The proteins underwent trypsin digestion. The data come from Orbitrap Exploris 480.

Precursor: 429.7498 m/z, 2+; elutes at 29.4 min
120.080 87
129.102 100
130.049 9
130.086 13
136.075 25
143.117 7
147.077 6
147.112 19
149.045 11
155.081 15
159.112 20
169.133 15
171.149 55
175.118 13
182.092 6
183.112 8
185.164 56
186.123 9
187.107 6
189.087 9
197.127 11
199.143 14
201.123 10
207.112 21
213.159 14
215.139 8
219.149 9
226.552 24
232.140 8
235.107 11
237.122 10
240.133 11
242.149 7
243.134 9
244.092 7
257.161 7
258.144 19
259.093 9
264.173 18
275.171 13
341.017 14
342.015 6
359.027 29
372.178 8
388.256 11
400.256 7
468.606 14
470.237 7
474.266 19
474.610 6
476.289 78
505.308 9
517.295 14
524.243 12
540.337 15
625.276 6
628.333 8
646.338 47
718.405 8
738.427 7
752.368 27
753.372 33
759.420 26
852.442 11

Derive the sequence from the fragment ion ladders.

The precursor ion (m/z 429.7498, charge 2+) has a neutral mass of 857.485 Da.

y fragments, read from the C-terminus, starting with one water and one proton (19.018):
y1 147.112: +128.094 = K
y2 275.171: +128.059 = Q
y3 388.256: +113.085 = L/I
y4 517.295: +129.039 = E
y5 646.338: +129.043 = E
y6 759.420: +113.082 = L/I
Step from the last y ion to MH+: 99.07 = V

Match: VLEELQK, calculated mass 857.486 Da. Note that the steps do not separate L from I.

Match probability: 99%
Assigned peaks: 129.102 -> y1-H2O, 130.086 -> y1-NH3, 147.112 -> y1, 185.164 -> a2, 213.159 -> b2, 257.161 -> y2-H2O, 258.144 -> y2-NH3, 275.171 -> y2, 372.178 -> int(LEE), 388.256 -> y3, 517.295 -> y4, 628.333 -> y5-H2O, 646.338 -> y5, 759.420 -> y6